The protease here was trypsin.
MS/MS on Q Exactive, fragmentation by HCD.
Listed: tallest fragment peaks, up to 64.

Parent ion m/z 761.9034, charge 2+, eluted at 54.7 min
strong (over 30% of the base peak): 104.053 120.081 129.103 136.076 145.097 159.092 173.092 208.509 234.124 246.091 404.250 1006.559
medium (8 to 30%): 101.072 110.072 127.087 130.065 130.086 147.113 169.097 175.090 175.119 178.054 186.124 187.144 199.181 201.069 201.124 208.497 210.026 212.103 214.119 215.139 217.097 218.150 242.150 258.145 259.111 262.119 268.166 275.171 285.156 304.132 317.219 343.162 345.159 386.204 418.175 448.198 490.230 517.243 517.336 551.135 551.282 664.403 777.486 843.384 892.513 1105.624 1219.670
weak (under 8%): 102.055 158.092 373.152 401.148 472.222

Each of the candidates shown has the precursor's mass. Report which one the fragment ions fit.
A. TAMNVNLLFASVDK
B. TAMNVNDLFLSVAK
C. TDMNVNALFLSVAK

(B)
Matched b and y ions by option: 9 for A, 15 for B and 7 for C.

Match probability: 0.99
Fragment matches: y1 147.113; y2 218.150; y3 317.219; y4 404.250; y5 517.336; y6 664.403; y7 777.486; y8 892.513; y9 1006.559; y10 1105.624; y11 1219.670; b2 173.092; b3 304.132; b4 418.175; b5 517.243; y1-H2O 129.103; y1-NH3 130.086; y2-NH3 201.124; b4-NH3 401.148; a2 145.097; int(NV-CO) 186.124; int(NV) 214.119; int(MN) 246.091; int(SVA) 258.145; int(NDL) 343.162; int(MNV) 345.159; int(NDLF) 490.230; immonium M 104.053; immonium F 120.081